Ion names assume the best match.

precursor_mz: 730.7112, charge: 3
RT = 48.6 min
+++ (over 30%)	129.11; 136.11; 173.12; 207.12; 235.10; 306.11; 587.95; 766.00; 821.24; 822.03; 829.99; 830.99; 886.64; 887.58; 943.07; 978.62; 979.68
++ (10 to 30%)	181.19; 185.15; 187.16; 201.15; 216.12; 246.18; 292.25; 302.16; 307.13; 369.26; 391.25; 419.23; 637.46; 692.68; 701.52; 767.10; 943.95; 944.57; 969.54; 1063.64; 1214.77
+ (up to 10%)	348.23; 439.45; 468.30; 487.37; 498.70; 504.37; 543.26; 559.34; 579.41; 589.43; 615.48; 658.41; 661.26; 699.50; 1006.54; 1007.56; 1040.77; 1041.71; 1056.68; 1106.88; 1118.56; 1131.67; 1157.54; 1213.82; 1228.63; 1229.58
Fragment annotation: y(2) +AR (246.18), y(10)^2+ (559.34), y(11)^2+ +G (587.95), y(12)^2+ +V (637.46), y(13)^2+ +Q (701.52), y(13)^3+ (468.30), y(15)^2+ +QE (829.99), y(16)^2+ +L (886.64), y(17)^2+ +L (943.07), y(18)^2+ +A (978.62), b(2) +AY (235.10), b(3) +A (306.11), b(4) +L (419.23), y(11)-17 (1157.54), y(18)-18^2+ (969.54), b(10)-17 (1056.68), a(2) (207.12), a(4) (391.25), a(5) (504.37), y(14)^2+ or b(15)^2+ (766.00), imm. Y (136.11)
Call: AYALLQEQVGGTLDAEREAR (99%)
Calculated mass: 2189.1077 Da | Precursor error: +1.9 ppm | Cleavages seen: 9 of 19 | Observed mass: 2189.112 Da | Stretches of unproven order: A1-Y2, Q6-E7, G11-E18, A19-R20

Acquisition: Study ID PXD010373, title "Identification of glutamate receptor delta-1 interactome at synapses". Sampled organism(s): Mus musculus. Protease used: trypsin. Spectra were recorded on Orbitrap Fusion Lumos using HCD fragmentation. MS2 resolution: low (0.5 m/z tolerance).